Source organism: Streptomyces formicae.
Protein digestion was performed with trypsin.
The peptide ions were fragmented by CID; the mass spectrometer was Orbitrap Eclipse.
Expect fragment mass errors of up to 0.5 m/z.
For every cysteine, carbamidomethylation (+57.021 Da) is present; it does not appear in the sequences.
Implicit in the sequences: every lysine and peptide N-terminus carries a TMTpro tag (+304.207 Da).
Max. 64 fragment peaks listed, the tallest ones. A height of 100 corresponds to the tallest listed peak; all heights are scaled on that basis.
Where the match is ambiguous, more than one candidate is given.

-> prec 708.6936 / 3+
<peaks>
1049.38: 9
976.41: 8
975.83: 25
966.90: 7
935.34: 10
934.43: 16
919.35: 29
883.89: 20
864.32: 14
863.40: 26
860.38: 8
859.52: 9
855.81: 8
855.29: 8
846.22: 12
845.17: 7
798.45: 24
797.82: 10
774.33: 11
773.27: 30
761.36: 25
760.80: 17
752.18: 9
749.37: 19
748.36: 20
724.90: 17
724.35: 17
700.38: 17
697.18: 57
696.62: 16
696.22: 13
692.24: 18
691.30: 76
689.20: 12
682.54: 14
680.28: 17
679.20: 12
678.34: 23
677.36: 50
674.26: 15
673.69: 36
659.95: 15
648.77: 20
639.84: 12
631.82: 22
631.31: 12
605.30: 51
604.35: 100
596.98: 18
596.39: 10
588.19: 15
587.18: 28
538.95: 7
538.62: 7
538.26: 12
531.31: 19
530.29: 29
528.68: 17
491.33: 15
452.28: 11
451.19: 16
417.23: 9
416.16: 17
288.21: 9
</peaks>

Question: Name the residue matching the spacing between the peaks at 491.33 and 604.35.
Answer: The match is leucine or isoleucine (L/I): gap 113.02, residue mass 113.08.

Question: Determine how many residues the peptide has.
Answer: 17 residues.

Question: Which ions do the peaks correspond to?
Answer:
288.21	y2 +LR
416.16	y4 +GA
530.29	y5 +N
677.36	y6 +F
748.36	y7 +A
863.40	y8 +D
934.43	y9 +A
1049.38	y10 +D
760.80	y15 2+
491.33	b1 +W
604.35	b2 +L
859.52	b5 +PGT
631.82	b9 2+
724.35	b11 2+ +DA
797.82	b12 2+ +F
883.89	b14 2+ +NG
605.30	b2 isotope
678.34	y6 isotope
864.32	y8 isotope
935.34	y9 isotope

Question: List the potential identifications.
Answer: WLPGTDTDADAFNGALR [almost certain, 99%]

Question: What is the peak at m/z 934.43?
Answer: The peak at m/z 934.43 belongs to y9, i.e. the last 9 residues (ADAFNGALR), charge 1+.

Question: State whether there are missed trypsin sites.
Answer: Zero.

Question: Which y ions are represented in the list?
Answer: y2, y4, y5, y6, y7, y8, y9, y10 and y15.